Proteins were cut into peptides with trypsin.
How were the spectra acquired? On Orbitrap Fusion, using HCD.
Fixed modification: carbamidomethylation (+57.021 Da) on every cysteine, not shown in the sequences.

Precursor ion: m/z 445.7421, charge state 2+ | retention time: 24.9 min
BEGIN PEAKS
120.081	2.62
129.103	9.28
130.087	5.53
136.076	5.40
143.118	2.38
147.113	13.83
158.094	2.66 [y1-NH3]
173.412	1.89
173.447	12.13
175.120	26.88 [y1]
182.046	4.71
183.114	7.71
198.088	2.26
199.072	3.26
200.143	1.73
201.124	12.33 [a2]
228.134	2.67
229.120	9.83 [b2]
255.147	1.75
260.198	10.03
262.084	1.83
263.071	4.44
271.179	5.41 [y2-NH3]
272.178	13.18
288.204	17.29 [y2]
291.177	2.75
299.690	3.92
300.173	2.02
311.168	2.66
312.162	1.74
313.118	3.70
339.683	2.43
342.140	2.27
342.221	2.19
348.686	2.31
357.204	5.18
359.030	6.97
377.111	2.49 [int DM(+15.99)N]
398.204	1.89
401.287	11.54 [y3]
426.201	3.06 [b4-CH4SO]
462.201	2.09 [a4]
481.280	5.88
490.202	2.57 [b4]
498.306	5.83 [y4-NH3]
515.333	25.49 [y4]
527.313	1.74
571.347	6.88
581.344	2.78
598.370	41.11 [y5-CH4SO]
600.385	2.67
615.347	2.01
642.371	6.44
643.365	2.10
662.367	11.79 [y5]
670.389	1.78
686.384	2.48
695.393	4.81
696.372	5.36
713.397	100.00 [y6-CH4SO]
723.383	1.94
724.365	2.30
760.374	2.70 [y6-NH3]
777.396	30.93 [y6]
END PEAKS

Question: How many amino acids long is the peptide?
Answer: 7 residues long.

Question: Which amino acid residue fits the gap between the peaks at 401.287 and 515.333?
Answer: The match is asparagine (N): gap 114.046, residue mass 114.043.

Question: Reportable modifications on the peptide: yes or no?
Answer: Yes, oxidation on M3.

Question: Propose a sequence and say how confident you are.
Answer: IDM(+15.99)NLLR
Reliability: 99%
Other candidates: none close

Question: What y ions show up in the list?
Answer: y1, y2, y3, y4, y5 and y6.

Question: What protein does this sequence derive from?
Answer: MORN repeat protein (HMPREF0397_0213, D5RAH8), residues 155 to 161.

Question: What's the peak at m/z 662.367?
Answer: m/z 662.367 is due to y5, that is, the last 5 residues (MNLLR), charge 1+.